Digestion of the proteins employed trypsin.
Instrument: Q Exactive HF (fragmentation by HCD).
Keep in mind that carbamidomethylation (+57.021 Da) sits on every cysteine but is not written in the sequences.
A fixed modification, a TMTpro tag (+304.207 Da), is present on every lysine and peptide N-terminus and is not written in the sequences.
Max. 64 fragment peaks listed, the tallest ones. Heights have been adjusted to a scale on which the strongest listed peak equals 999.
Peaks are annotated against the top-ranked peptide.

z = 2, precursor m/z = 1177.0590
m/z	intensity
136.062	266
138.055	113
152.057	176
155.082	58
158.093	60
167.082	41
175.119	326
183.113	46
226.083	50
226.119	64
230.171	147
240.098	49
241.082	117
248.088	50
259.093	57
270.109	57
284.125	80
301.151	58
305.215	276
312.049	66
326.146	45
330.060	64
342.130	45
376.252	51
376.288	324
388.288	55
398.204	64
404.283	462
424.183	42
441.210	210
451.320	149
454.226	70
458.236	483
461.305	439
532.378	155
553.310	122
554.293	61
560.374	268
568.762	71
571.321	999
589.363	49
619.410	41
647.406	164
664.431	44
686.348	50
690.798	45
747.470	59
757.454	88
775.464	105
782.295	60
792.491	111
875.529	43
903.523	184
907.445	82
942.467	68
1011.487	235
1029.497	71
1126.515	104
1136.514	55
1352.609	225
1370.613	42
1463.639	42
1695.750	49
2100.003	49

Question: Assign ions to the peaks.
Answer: internal PG (155.082), y1-NH3 (158.093), y1 (175.119), internal QP (226.119), internal PGE (284.125), whole tag (305.215), internal PED (342.130), a1 (376.288), b1 (404.283), y4-NH3 (441.210), y4 (458.236), b2 (461.305), a3 (532.378), y5-H2O (553.310), y5-NH3 (554.293), b3 (560.374), y5 (571.321), a4 (619.410), b4 (647.406), y6 (686.348), a5 (747.470), b5-H2O (757.454), b5 (775.464), a6 (875.529), b6 (903.523), y8 (942.467), y9-H3PO4 (1011.487), y10-H3PO4 (1126.515), y12-H3PO4 (1352.609), y15-H3PO4 (1695.750)

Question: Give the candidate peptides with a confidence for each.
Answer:
1. VGVSQQPEDS(ph)QQDLPGER (secure)

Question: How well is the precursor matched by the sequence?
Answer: +4.9 ppm, based on a calculated m/z of 1177.0532.